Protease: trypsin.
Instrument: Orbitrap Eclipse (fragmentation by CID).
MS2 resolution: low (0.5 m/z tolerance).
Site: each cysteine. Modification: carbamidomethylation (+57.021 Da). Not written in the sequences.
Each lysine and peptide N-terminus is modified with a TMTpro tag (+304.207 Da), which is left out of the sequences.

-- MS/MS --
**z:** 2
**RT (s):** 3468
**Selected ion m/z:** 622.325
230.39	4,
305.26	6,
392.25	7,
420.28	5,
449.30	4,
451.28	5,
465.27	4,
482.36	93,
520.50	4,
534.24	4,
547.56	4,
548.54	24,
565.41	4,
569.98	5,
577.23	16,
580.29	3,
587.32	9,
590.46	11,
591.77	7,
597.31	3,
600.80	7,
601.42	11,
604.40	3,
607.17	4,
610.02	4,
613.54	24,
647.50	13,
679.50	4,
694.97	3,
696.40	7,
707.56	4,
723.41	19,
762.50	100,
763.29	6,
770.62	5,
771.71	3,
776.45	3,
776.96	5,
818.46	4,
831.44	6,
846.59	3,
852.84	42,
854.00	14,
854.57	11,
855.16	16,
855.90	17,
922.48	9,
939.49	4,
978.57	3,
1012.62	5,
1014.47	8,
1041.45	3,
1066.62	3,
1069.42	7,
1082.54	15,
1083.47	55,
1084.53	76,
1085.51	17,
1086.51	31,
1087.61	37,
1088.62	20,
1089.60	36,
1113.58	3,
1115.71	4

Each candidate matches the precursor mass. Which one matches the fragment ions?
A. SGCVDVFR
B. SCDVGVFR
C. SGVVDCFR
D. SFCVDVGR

C, peptide SGVVDCFR. Matched fragment ions of the b and y series: 5 for A, 5 for B, 11 for C and 4 for D.

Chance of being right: 0.99
What each peak is:
| m/z | ion |
|---|---|
| 305.26 | y2-NH3 |
| 392.25 | b1 |
| 449.30 | b2 |
| 465.27 | y3-NH3 |
| 482.36 | y3 |
| 520.50 | a3 |
| 548.54 | b3 |
| 580.29 | y4-NH3 |
| 597.31 | y4 |
| 613.54 | parent-H2O^2 |
| 647.50 | b4 |
| 696.40 | y5 |
| 762.50 | b5 |
| 852.84 | y7 |
| 854.00 | y7 M+1 |
| 922.48 | b6 |